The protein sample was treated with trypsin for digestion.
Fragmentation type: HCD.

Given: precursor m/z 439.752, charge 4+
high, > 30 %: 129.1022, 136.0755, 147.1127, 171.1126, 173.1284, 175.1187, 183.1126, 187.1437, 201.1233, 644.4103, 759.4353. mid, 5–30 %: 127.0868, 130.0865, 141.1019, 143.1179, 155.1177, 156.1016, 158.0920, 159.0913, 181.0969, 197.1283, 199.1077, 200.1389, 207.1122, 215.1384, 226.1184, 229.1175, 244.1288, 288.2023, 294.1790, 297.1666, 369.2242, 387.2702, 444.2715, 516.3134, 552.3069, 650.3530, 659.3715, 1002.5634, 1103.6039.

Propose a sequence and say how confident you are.
IDLPTLTDKDKEVIR
Est. probability: 99%

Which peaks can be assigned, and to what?
  158.0920 y1-NH3
  175.1187 y1
  201.1233 a2
  229.1175 b2
  288.2023 y2
  387.2702 y3
  444.2715 y7(2+)
  516.3134 y4
  552.3069 y9(2+)
  644.4103 y5
  659.3715 y11(2+)
  759.4353 y6
  1002.5634 y8
  1103.6039 y9

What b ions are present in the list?
b2.

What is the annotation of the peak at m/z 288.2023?
m/z 288.2023 is due to y2, that is, the last 2 residues (IR), charge 1+.